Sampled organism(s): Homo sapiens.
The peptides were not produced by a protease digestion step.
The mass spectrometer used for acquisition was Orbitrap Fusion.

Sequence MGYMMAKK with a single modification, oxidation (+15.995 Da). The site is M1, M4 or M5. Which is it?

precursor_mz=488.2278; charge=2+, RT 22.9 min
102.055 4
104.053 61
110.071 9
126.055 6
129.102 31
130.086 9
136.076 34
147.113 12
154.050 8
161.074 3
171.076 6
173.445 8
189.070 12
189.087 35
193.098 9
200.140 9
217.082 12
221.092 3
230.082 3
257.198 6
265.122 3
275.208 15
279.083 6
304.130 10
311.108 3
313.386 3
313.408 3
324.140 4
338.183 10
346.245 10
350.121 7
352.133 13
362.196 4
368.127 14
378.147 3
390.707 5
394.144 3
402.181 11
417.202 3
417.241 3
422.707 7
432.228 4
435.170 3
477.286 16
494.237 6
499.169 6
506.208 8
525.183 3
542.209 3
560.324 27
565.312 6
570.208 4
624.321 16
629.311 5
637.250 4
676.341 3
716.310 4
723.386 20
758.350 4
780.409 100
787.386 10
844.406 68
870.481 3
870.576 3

M4, not M5, is consistent with y4 at 477.286 and b4 at 499.169. It is M4, and not M1, that fits b3 at 352.133, y5 at 624.321 and y7 at 844.406. Assigned site M4: MGYM(ox)MAKK.

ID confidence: 99%
Explained peaks: 104.053 -> imm M, 129.102 -> y1-H2O, 130.086 -> y1-NH3, 136.076 -> imm Y, 147.113 -> y1, 161.074 -> a2, 189.070 -> b2, 257.198 -> y2-H2O, 275.208 -> y2, 324.140 -> a3, 346.245 -> y3, 350.121 -> M(ox)MA internal, 352.133 -> b3, 368.127 -> GYM(ox) internal, 390.707 -> y7-CH4SO^2, 422.707 -> y7^2, 435.170 -> b4-CH4SO, 477.286 -> y4, 499.169 -> b4, 560.324 -> y5-CH4SO, 624.321 -> y5, 637.250 -> b6-CH4SO, 723.386 -> y6-CH4SO, 780.409 -> y7-CH4SO, 787.386 -> y6, 844.406 -> y7